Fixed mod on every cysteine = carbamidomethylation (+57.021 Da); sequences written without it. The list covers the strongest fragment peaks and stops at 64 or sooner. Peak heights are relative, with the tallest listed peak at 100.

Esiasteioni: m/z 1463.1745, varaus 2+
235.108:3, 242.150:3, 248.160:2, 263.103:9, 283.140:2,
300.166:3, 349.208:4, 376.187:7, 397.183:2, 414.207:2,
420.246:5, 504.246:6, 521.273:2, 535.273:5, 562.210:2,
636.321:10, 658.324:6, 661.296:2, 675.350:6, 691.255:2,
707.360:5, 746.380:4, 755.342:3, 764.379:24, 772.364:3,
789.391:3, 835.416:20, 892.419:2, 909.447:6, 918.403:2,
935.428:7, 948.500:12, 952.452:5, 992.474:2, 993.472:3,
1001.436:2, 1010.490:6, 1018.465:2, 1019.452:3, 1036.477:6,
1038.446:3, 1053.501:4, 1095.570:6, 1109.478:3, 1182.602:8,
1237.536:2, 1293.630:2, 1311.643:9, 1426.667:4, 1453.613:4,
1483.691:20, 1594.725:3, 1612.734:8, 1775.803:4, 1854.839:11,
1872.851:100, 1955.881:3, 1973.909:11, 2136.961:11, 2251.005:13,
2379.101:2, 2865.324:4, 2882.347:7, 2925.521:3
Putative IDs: no reliable match

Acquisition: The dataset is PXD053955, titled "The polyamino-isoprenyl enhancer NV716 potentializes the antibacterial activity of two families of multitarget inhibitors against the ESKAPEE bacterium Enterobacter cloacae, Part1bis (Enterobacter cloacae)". The sample comes from Enterobacter cloacae. The protease here was trypsin. Spectra were acquired on Q Exactive Plus. Peaks come from MaxQuant's processed lists, in which most multiply charged fragments are given as 1+.